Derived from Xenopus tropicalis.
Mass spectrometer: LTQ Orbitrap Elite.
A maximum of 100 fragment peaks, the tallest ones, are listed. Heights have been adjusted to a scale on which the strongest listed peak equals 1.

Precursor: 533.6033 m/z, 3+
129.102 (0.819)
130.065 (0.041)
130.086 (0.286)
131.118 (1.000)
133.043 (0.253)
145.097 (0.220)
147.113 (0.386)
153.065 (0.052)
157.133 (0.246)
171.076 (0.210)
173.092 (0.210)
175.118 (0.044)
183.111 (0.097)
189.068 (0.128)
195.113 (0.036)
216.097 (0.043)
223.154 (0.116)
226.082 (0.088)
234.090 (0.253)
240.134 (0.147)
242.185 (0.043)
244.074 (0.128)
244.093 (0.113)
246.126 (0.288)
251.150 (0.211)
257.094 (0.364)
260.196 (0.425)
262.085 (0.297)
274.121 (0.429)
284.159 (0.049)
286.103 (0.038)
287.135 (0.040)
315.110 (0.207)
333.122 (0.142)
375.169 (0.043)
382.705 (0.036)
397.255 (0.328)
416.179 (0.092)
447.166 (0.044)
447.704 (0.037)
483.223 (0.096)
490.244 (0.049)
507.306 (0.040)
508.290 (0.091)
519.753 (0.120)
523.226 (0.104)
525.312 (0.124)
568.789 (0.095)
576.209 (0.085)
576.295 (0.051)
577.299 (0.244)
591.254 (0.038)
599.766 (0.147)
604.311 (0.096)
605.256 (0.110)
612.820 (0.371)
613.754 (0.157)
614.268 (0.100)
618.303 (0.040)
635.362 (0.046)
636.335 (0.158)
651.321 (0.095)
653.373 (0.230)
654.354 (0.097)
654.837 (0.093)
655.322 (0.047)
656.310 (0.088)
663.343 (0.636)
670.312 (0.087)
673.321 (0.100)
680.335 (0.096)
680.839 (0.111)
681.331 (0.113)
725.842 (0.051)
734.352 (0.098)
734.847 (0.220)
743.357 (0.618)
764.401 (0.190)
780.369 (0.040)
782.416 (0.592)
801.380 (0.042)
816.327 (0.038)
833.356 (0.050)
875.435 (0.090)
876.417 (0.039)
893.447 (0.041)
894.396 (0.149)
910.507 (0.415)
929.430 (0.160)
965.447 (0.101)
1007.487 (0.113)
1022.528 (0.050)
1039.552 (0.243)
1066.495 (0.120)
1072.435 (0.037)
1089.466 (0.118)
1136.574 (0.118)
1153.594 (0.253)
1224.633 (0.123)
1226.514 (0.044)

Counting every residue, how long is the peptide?
13 amino acid residues.

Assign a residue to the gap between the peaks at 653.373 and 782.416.
It works out to 129.043, which fits glutamate (E) (residue mass 129.043).

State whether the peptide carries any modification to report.
Yes. Mods: carbamidomethylation on C2.

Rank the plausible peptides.
IC[+57.0215]TANEKEQQHIK
Confidence in the match: 99%

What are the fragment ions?
y1-18 129.10
y1-17 130.09
Imm-C(cam) 133.04
internal TA-28 145.10
y1 147.11
internal TA 173.09
internal NE-28 216.10
internal HI-28 223.15
internal NE-18 226.08
internal C[+57.0215]T-28 234.09
y2-18 242.19
internal C[+57.0215]T-18 244.07
internal NE 244.09
a2 246.13
internal HI 251.15
y2 260.20
internal C[+57.0215]T 262.09
b2 274.12
internal TAN 287.14
internal C[+57.0215]TA-18 315.11
internal C[+57.0215]TA 333.12
b3 375.17
y6-18^2 382.71
y3 397.26
internal TANE 416.18
internal C[+57.0215]TAN 447.17
y4-18 507.31
y4-17 508.29
internal EQQH 523.23
y4 525.31
y9-17^2 568.79
y9^2 577.30
y10-17^2 604.31
y10^2 612.82
y5 653.37
y11^2 663.34
b11^2 670.31
y12-18^2 734.35
y12-17^2 734.85
y12^2 743.36
y6-18 764.40
y6 782.42
y7 910.51
y8-17 1022.53
y8 1039.55
y9-17 1136.57
y9 1153.59
y10 1224.63